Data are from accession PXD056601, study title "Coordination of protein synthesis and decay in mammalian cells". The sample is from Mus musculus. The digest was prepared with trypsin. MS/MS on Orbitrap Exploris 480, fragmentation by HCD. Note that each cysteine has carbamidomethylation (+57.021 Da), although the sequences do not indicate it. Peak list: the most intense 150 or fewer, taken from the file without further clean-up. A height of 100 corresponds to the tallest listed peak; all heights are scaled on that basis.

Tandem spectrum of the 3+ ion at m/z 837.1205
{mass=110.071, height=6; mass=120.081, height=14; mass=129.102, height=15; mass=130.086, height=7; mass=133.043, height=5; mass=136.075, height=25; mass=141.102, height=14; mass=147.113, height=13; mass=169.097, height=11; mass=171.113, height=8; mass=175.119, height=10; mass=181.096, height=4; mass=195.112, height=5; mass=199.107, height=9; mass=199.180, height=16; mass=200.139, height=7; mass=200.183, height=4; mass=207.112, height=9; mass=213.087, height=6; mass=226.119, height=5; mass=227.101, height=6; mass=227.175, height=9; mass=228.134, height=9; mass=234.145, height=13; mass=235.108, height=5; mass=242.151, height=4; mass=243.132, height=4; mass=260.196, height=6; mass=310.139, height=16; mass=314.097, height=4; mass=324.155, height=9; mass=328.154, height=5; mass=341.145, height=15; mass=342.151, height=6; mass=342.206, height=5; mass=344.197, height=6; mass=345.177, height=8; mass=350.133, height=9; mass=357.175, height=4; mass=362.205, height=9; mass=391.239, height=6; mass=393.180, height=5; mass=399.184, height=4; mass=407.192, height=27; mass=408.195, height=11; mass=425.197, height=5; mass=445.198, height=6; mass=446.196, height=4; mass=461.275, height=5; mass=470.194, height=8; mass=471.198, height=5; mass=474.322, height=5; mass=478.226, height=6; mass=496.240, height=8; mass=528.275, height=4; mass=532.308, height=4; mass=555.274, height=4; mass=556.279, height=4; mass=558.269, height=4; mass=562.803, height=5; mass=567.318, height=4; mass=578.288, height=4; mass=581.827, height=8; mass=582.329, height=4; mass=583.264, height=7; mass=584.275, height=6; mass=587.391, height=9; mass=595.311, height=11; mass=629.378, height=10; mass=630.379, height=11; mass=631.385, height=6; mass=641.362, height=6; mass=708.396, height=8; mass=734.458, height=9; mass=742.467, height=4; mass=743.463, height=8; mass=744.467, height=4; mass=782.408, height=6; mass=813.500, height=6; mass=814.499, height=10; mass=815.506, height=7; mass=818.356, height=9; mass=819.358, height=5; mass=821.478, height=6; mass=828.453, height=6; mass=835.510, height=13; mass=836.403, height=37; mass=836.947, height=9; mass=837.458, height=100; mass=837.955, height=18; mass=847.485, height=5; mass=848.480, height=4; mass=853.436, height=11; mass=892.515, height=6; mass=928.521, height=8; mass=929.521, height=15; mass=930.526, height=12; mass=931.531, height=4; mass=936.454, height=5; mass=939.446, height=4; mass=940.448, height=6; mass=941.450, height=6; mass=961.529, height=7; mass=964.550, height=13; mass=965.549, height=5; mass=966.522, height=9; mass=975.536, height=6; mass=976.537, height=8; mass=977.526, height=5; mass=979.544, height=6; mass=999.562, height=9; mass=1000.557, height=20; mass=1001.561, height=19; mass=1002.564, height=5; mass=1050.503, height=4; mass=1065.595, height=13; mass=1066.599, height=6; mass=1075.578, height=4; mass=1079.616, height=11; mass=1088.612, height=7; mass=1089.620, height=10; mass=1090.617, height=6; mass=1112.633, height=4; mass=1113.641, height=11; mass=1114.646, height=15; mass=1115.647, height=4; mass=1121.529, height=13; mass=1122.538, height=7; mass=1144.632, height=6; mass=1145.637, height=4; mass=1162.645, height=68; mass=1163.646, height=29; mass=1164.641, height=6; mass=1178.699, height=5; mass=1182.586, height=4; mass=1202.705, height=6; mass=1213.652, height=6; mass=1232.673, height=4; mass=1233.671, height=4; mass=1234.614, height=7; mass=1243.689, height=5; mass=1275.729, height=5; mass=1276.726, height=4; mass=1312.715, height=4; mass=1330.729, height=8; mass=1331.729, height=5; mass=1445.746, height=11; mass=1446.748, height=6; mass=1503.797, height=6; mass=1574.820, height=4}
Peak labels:
| m/z | ion |
|---|---|
| 120.081 | imm F |
| 136.075 | imm Y |
| 175.119 | y1 |
| 207.112 | a2 |
| 235.108 | b2 |
| 344.197 | TFI-18 internal |
| 350.133 | b3 |
| 362.205 | TFI internal |
| 581.827 | y10^2 |
| 582.329 | y10^2 13C |
| 587.391 | y5 |
| 734.458 | y6 |
| 835.510 | y7 |
| 892.515 | y16-17^2 |
| 936.454 | b8 |
| 964.550 | y8 |
| 965.549 | y8 13C |
| 1050.503 | b9 |
| 1065.595 | y9 |
| 1066.599 | y9 13C |
| 1121.529 | b10 |
| 1122.538 | b10 13C |
| 1144.632 | y10-18 |
| 1145.637 | y10-18 13C |
| 1162.645 | y10 |
| 1163.646 | y10 13C |
| 1164.641 | y10 13C2 |
| 1234.614 | b11 |
| 1275.729 | y11 |
| 1276.726 | y11 13C |
Best match: AYDMLDKVNALLPTETFISVIR (confidence 99%)
Mods: none | Molecular formula: C114H185N27O34S | Calculated monoisotopic mass: 2508.3298 Da | Cleavages seen: 13 of 21 | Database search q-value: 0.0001 | Protein: HEAT repeat-containing protein 1 (Heatr1, G3X9B1) | Protein positions: 1583-1604 | Species: Mus musculus | Stretches of unproven order: A1-Y2, M4-V8, I18-I21